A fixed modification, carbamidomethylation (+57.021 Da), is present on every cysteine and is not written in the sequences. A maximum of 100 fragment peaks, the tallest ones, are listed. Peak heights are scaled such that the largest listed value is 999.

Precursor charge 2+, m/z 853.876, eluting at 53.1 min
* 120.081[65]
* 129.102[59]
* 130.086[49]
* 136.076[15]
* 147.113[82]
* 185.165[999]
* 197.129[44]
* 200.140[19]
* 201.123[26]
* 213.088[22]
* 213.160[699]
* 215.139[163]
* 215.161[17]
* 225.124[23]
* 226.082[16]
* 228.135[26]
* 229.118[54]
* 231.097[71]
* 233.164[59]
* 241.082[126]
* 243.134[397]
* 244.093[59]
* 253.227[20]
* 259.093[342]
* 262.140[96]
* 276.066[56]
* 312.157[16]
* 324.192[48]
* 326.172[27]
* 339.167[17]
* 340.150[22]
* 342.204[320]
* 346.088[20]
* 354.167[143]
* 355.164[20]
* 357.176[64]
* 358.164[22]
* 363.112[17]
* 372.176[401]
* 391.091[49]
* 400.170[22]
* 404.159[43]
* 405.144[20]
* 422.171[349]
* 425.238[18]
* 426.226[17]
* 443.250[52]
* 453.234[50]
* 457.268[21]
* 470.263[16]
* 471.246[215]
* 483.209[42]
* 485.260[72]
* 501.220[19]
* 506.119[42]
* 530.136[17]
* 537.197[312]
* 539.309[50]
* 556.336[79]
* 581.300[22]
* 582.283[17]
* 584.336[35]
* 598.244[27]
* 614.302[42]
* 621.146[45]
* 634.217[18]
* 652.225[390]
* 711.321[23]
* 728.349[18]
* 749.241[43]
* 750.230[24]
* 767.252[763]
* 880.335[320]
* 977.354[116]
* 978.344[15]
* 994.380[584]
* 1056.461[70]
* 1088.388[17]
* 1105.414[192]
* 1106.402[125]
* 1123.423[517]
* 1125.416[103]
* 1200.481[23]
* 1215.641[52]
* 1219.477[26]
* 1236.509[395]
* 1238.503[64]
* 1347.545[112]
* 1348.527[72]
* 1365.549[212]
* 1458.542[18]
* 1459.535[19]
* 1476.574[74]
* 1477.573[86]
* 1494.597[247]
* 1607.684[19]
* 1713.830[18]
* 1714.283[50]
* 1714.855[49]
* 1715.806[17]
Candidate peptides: {"VLEELENIDDDCDK": 0.99}
Bonds covered: 13 of 13
Protein's organism: Drosophila melanogaster
Observed mass: 1705.737 Da
Annotation: 129.10: y(1)-H2O, 130.09: y(1)-NH3, 147.11: y(1), 185.17: a(2), 200.14: internal NI-CO, 201.12: internal ID-CO, 213.16: b(2), 215.14: internal LE-CO, 225.12: internal LE-H2O, 226.08: internal EN-H2O, 228.14: internal NI, 229.12: internal ID, 231.10: internal EE-CO, 241.08: internal EE-H2O, 243.13: internal LE, 244.09: internal EN, 259.09: internal EE, 262.14: y(2), 276.07: internal DC, 324.19: b(3)-H2O, 339.17: internal LEN-H2O, 342.20: b(3), 346.09: internal DDD, 354.17: internal LEE-H2O, 357.18: internal LEN, 372.18: internal LEE, 391.09: internal DDC, 404.16: y(3)-H2O, 405.14: y(3)-NH3, 422.17: y(3), 443.25: a(4), 453.23: b(4)-H2O, 470.26: internal LENI, 471.25: b(4), 485.26: internal LEEL, 501.22: internal EELE, 506.12: internal DDDC, 537.20: y(4), 556.34: a(5), 584.34: b(5), 634.22: y(5)-H2O, 652.23: y(5), 749.24: y(6)-H2O, 750.23: y(6)-NH3, 767.25: y(6), 880.34: y(7), 977.35: y(8)-NH3, 994.38: y(8), 1105.41: y(9)-H2O, 1106.40: y(9)-NH3, 1123.42: y(9), 1219.48: y(10)-NH3, 1236.51: y(10), 1347.55: y(11)-H2O, 1348.53: y(11)-NH3, 1365.55: y(11), 1476.57: y(12)-H2O, 1477.57: y(12)-NH3, 1494.60: y(12), 1607.68: y(13)

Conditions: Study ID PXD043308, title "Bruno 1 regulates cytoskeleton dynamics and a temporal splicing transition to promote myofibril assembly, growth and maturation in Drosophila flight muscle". Derived from Drosophila melanogaster. Experimental condition: material: flight muscle. Proteins were cut into peptides with trypsin. The mass spectrometer used was Q Exactive HF, with HCD as the fragmentation method.